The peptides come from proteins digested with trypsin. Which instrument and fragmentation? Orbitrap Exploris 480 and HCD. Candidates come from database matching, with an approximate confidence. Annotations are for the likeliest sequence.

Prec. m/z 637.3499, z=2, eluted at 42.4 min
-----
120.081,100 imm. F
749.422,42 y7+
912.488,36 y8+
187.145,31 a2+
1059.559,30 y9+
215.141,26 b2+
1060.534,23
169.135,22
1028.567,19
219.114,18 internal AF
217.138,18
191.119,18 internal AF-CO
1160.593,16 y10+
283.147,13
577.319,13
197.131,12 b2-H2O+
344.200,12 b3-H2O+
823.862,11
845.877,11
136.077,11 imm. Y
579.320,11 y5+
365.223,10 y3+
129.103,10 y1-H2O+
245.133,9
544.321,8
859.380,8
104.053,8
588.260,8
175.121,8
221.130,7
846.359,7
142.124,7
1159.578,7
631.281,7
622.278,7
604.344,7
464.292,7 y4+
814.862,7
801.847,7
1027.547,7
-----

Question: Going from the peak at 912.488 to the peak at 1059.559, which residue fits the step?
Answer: The gap equals 147.071 and corresponds to phenylalanine (F), which has a residue mass of 147.068.

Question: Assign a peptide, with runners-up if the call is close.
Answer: ITFYGLDVAFK
Match probability: 0.99

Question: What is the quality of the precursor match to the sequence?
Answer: Expected m/z 637.3450; deviation +7.7 ppm.

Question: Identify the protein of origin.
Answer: Uncharacterized protein (C3Y92_18175, A0A4P6HP57, Solidesulfovibrio carbinolicus), residues 54 to 64.